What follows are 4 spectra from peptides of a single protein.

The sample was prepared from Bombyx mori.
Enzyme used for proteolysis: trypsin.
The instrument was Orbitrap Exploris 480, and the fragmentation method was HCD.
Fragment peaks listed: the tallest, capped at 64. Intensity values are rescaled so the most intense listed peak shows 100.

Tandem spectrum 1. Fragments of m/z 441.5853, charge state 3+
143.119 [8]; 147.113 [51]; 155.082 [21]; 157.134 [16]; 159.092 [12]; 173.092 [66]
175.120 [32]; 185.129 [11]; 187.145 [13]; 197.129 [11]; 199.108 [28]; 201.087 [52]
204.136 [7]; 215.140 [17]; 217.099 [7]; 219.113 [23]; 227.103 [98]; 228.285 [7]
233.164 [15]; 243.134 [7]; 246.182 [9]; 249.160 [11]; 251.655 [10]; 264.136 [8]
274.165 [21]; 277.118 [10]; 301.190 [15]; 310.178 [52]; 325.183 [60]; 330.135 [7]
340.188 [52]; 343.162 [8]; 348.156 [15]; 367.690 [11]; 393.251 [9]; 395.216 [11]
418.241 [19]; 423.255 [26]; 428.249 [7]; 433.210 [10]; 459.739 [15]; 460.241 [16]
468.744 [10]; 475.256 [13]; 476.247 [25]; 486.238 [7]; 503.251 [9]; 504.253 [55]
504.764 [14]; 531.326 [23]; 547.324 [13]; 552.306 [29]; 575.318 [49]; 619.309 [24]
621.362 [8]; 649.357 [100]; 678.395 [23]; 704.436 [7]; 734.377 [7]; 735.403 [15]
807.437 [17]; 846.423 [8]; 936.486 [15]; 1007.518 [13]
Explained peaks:
y1 +K 147.113
y2 +Y 310.178
y3 +I 423.255
y4 +E 552.306
y5 +P 649.357
y5++ 325.183
b5 575.318
y8-NH3++ 475.256
b3-NH3 340.188
a5 547.324
int(EFA) 348.156
int(PEIY) 503.251
Proposed sequence: VKEFAVPEIYK - 99%
Further peaks fit a co-eluting peptide: AELAEEFLKDR/3 at m/z 440.90, with y1 175.120, b2 201.087, y3 418.241, y4 531.326, y5 678.395, y6 807.437, y7 936.486, y8 1007.518

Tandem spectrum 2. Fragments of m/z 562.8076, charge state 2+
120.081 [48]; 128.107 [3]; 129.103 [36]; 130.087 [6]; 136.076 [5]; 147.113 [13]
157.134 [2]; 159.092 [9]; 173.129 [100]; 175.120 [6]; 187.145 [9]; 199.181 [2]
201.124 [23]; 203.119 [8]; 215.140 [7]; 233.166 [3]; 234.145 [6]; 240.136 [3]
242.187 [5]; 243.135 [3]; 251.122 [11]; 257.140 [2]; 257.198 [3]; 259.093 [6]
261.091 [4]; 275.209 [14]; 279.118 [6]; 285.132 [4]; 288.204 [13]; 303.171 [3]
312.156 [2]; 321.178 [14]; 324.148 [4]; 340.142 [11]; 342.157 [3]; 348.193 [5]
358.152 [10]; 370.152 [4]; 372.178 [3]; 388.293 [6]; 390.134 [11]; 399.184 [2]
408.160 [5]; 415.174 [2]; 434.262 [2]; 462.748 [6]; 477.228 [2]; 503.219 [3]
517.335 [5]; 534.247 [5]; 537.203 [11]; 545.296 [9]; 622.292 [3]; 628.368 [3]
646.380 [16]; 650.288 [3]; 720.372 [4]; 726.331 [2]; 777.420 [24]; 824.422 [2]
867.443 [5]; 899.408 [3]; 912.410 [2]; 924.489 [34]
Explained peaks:
y1 +K 147.113
y2 +K 275.209
y3 +I 388.293
y4 +E 517.335
y5 +E 646.380
y6 +M 777.420
y7 +F 924.489
y7++ 462.748
b2 +SL 201.124
b3 +F 348.193
y1-H2O 129.103
y1-NH3 130.087
y2-H2O 257.198
y5-H2O 628.368
a2 173.129
int(EI-CO) 215.140
int(IK) 242.187
int(EI) 243.135
int(FM-CO) 251.122
int(EE) 259.093
int(ME) 261.091
int(FM) 279.118
int(EEI) 372.178
int(MEE) 390.134
int(FME) 408.160
int(MEEI) 503.219
int(FMEE) 537.203
F immonium 120.081
Proposed sequence: SLFMEEIKK - 99%

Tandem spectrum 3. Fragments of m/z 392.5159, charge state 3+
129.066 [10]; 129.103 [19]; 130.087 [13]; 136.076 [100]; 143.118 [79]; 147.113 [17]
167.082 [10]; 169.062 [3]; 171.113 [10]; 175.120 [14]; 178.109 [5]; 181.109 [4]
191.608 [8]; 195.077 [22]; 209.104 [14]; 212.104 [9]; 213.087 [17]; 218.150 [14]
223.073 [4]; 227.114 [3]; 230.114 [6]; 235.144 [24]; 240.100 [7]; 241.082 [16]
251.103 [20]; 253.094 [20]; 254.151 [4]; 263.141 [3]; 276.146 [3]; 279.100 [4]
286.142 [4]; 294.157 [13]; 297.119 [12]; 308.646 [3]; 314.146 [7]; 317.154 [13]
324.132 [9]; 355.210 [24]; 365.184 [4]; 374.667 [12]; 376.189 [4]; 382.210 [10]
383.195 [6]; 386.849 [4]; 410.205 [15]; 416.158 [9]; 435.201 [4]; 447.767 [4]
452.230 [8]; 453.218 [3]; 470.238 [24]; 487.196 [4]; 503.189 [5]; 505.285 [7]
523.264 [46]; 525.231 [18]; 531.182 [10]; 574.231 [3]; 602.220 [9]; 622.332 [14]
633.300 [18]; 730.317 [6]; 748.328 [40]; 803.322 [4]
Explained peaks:
y1 +K 147.113
y2 +A 218.150
y3 +H 355.210
y3++ 178.109
y4 +D 470.238
y5 +Y 633.300
y5++ 317.154
y6 +D 748.328
y6++ 374.667
y1-H2O 129.103
y1-NH3 130.087
y4-H2O 452.230
y6-H2O 730.317
b2-H2O 240.100
b2-NH3 241.082
b3-H2O 297.119
b4-H2O 410.205
b5-H2O 525.231
b7-H2O 803.322
a2 230.114
int(GI-CO) 143.118
int(GI) 171.113
int(HA-CO) 181.109
int(HA) 209.104
int(DY-CO) 251.103
int(DH) 253.094
int(DY) 279.100
int(GID) 286.142
int(DHA) 324.132
int(YDH) 416.158
int(YDHA) 487.196
int(DYDH) 531.182
Y immonium 136.076
Proposed sequence: QEGIDYDHAK - 99%

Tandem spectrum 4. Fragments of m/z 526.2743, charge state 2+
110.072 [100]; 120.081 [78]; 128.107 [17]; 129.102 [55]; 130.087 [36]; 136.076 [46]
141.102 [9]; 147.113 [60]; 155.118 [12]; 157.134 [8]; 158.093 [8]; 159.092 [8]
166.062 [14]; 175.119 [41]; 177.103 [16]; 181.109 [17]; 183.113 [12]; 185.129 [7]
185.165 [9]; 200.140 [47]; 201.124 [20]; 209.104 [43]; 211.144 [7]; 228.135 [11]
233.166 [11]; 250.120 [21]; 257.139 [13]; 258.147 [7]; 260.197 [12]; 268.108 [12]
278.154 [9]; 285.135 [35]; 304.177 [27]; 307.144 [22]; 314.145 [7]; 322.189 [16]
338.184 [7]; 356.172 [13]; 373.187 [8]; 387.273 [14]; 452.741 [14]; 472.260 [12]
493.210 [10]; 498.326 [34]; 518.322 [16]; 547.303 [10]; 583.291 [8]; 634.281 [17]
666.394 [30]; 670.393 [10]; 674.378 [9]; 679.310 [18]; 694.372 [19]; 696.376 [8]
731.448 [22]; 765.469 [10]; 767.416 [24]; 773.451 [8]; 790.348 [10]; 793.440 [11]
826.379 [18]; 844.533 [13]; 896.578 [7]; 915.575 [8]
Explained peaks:
y1 +K 147.113
y2 +M 278.154
y5 +SFA 583.291
y6 +I 696.376
y7 +A 767.416
y8++ +H 452.741
b2 +FH 285.135
b3 +A 356.172
y1-H2O 129.102
y1-NH3 130.087
a2 257.139
int(HAI) 322.189
H immonium 110.072
F immonium 120.081
Proposed sequence: FHAISFAMK - 99%
Further peaks fit a co-eluting peptide: RLIPADVLR/2 at m/z 526.84, with y1 175.119, y3 387.273, b6 666.394, y6 670.393, b7 765.469

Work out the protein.
CHK kinase-like domain-containing protein (101744771, A0A8R2DNN7).

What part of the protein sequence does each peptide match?
QEGIDYDHAK (163-172), FHAISFAMK (181-189), VKEFAVPEIYK (244-254), SLFMEEIKK (354-362).

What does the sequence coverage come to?
Of 429 residues, they cover 39 (9%).